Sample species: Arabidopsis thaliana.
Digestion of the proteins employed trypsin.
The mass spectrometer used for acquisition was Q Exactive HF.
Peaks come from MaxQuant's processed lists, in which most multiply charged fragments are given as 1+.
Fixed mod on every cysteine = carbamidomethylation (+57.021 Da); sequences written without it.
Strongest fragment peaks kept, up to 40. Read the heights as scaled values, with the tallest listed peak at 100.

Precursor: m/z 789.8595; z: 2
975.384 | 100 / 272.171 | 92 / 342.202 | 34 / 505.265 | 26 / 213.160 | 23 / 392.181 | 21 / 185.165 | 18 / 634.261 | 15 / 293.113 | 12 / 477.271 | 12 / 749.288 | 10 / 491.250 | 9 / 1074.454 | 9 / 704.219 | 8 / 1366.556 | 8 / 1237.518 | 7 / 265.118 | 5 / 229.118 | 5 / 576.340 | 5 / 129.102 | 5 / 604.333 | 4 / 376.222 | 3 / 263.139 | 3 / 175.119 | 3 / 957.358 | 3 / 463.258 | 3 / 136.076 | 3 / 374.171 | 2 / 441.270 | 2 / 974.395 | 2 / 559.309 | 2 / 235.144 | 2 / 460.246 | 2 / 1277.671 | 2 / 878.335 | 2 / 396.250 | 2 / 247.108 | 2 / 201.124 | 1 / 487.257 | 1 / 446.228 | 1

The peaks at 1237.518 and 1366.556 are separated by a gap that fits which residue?
The difference is 129.038, which corresponds to glutamate (E), residue mass 129.043.

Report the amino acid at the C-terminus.
That is arginine (R).

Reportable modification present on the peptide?
Yes. What should be reported: deamidation on N8.

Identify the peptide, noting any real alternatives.
IVEYVPEN[Deamidated]SCDPR
Estimated confidence: high, 99%

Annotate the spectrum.
imm. Y 136.08, y1 175.12, a2 185.17, int(VE-CO) 201.12, b2 213.16, int(VE) 229.12, int(YV-CO) 235.14, int(YV) 263.14, int(EY-CO) 265.12, y2 272.17, int(EY) 293.11, b3 342.20, int(VEY-H2O) 374.17, int(VEY) 392.18, a4 477.27, b4-H2O 487.26, int(VEYV) 491.25, b4 505.27, a5 576.34, b5 604.33, y5 634.26, int(PEN[Deamidated]SCD) 704.22, y6 749.29, y7 878.34, y8 975.38, y9 1074.45, y10 1237.52, y11 1366.56